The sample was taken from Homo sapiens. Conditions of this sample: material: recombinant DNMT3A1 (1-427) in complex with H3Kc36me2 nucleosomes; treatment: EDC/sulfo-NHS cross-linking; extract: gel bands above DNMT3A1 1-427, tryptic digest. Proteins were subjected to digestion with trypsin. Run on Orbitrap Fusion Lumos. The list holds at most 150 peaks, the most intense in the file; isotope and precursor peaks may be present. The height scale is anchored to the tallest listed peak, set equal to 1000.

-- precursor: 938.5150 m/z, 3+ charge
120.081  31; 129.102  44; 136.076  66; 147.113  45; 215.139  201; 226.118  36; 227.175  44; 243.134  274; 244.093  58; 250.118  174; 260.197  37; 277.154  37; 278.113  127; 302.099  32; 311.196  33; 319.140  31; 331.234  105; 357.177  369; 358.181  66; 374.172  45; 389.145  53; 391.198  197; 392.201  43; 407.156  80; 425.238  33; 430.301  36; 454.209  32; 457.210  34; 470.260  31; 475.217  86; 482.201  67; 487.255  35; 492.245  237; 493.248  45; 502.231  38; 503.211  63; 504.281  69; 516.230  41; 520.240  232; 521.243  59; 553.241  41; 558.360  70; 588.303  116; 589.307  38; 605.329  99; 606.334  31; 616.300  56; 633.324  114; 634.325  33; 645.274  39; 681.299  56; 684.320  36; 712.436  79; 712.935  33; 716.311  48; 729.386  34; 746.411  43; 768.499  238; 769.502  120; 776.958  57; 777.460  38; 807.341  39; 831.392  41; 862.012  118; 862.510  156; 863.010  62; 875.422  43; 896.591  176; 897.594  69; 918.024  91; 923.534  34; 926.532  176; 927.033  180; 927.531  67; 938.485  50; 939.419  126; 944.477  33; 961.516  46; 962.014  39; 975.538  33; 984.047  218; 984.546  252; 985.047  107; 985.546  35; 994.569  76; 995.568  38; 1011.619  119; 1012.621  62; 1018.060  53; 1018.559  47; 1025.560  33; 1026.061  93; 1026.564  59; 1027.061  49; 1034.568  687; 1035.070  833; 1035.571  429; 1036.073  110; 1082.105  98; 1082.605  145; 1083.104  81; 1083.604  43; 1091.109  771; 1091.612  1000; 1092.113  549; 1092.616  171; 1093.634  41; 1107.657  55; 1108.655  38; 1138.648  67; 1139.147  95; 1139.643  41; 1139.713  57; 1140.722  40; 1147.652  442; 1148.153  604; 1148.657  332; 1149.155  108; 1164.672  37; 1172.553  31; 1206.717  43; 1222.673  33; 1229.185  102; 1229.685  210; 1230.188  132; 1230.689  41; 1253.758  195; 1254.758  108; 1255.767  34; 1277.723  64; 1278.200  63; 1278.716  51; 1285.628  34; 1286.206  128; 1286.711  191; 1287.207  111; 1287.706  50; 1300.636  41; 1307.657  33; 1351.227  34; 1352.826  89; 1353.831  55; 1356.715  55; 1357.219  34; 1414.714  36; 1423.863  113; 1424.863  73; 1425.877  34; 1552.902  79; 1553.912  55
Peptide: LENYLLTDEGLEAVNKDKPLGAVALK
Assignment confidence: secure
Formula: C126H209N31O41
Monoisotopic mass: 2812.5222 Da
Explained intensity: 87%
Bonds covered: 21 of 25
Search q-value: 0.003
Protein match: Maltose/maltodextrin-binding periplasmic protein (malE, P0AEX9)
Protein's organism: Escherichia coli
Residues the ladder does not order: L1-E2, G10-L11, P19-L20, G21-A22
Matched peaks:
147.113 → y1
260.197 → y2
331.234 → y3
430.301 → y4
558.360 → y6
768.499 → y8
896.591 → y9
1011.619 → y10
1139.713 → y11
1253.758 → y12
1352.826 → y13
1423.863 → y14
712.436 → y14++
1552.902 → y15
776.958 → y15++
862.012 → y17++
926.532 → y18++
984.047 → y19++
1034.568 → y20++
1091.109 → y21++
1147.652 → y22++
1229.185 → y23++
1286.206 → y24++
243.134 → b2
357.177 → b3
520.240 → b4
633.324 → b5
746.411 → b6
129.102 → y1-H2O
918.024 → y18-NH3++
975.538 → y19-NH3++
1025.560 → y20-H2O++
1026.061 → y20-NH3++
1082.105 → y21-H2O++
1082.605 → y21-NH3++
1138.648 → y22-H2O++
502.231 → b4-H2O
503.211 → b4-NH3
616.300 → b5-NH3
729.386 → b6-NH3
944.477 → b8-H2O
215.139 → a2
492.245 → a4
605.329 → a5
227.175 → int(LL)
244.093 → int(EN)
250.118 → int(NY-CO)
277.154 → int(YL)
278.113 → int(NY)
302.099 → int(DEG)
389.145 → int(ENY-H2O)
391.198 → int(NYL)
407.156 → int(ENY)
504.281 → int(NYLL)
136.076 → imm. Y
358.181 → b3 M+1
392.201 → int(NYL) M+1
493.248 → a4 M+1
521.243 → b4 M+1
606.334 → a5 M+1
634.325 → b5 M+1
712.935 → y14++ M+1
769.502 → y8 M+1
777.460 → y15++ M+1
862.510 → y17++ M+1
863.010 → y17++ M+2
897.594 → y9 M+1
927.033 → y18++ M+1
927.531 → y18++ M+2
984.546 → y19++ M+1
985.047 → y19++ M+2
985.546 → y19++ M+3
1012.621 → y10 M+1
1026.564 → y20-NH3++ M+1
1027.061 → y20-NH3++ M+2
1035.070 → y20++ M+1
1035.571 → y20++ M+2
1036.073 → y20++ M+3
1083.104 → y21-NH3++ M+1
1083.604 → y21-NH3++ M+2
1091.612 → y21++ M+1
1092.113 → y21++ M+2
1092.616 → y21++ M+3
1139.147 → y22-H2O++ M+1
1139.643 → y22-H2O++ M+2
1140.722 → y11 M+1
1148.153 → y22++ M+1
1148.657 → y22++ M+2
1149.155 → y22++ M+3
1229.685 → y23++ M+1
1230.188 → y23++ M+2
1230.689 → y23++ M+3
1254.758 → y12 M+1
1255.767 → y12 M+2
1286.711 → y24++ M+1
1287.207 → y24++ M+2
1287.706 → y24++ M+3
1353.831 → y13 M+1
1424.863 → y14 M+1
1425.877 → y14 M+2
1553.912 → y15 M+1